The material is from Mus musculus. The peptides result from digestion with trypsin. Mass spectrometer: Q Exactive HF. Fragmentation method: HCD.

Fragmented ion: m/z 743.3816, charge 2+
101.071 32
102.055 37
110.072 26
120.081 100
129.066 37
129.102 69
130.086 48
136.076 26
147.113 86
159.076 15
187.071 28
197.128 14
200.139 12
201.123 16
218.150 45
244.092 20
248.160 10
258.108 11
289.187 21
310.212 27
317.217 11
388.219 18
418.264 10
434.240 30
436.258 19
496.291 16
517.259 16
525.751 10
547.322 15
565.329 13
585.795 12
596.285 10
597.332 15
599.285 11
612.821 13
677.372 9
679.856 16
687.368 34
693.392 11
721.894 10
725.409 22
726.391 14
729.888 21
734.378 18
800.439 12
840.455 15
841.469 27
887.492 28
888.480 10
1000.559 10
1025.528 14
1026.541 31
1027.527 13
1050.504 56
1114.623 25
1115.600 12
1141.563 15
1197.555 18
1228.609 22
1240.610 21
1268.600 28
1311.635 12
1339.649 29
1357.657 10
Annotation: y1 at 147.11, y2 at 218.15, y3 at 289.19, y4 at 436.26, y11^2 at 612.82, b6 at 687.37, b9 at 1050.50, b9^2 at 525.75, b10 at 1197.56, b10^2 at 599.29, b11 at 1268.60, b12 at 1339.65, y1-H2O at 129.10, y1-NH3 at 130.09, y2-H2O at 200.14, y2-NH3 at 201.12, a11 at 1240.61, precursor-H2O^2 at 734.38, E immonium at 102.06, F immonium at 120.08
Peptide call: FNPRATFSEFAAK
Certainty: high, 99%
Monoisotopic mass: 1484.7412 Da
Mass error: +5.0 ppm
Protein: Transcription elongation regulator 1 (Tcerg1, Q8CGF7)
Order not fixed by the main ion series: F1-N2, P3-T6, F7-E9